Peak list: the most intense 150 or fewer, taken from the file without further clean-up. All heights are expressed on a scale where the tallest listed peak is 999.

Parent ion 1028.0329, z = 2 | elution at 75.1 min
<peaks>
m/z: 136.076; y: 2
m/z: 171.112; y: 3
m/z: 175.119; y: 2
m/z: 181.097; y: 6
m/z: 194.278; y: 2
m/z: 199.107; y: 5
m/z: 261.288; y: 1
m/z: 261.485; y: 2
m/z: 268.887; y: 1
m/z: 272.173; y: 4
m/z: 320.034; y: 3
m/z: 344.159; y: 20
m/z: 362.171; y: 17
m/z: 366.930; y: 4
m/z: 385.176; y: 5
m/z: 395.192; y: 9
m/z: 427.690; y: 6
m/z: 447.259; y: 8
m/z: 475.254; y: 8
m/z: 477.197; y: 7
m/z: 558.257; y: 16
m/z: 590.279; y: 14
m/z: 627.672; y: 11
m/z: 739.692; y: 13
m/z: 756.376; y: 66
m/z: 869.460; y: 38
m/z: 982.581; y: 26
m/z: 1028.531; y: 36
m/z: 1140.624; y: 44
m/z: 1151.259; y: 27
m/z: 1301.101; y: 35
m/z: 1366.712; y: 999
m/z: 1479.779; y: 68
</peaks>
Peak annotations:
y(1): 175.12
y(2): 272.17
y(6): 756.38
y(7): 869.46
y(10): 1140.62
y(12): 1366.71
y(13): 1479.78
b(4)-H2O: 395.19
b(5)-H2O: 558.26
internal PT-CO: 171.11
internal PT-H2O: 181.10
internal PT: 199.11
internal PTY-H2O: 344.16
internal PTY: 362.17
internal PTYL: 475.25
Imm-Y: 136.08
Top candidate: DVPTYLPEGTILPC[Carbamidomethyl]NLPR
Probability correct: 90%
Close rivals: none
PTMs: carbamidomethylation on C14; Theoretical neutral mass: 2054.0507 Da; Mass error: +0.3 ppm; Bond coverage: 7 of 17; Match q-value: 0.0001; Source protein: Porphobilinogen deaminase, chloroplastic (CHLRE_16g663900v5, A8JFB1); Protein's organism: Chlamydomonas reinhardtii; Measured neutral mass: 2054.051 Da

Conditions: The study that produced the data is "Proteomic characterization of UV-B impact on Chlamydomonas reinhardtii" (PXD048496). Species: Chlamydomonas reinhardtii. The sample: material: cells, membrane-enriched pellet; treatment: control (UV-B blocked); time: 16 h; medium: High Salt Medium. Protein cleavage by trypsin. The measurements were made on Q Exactive HF.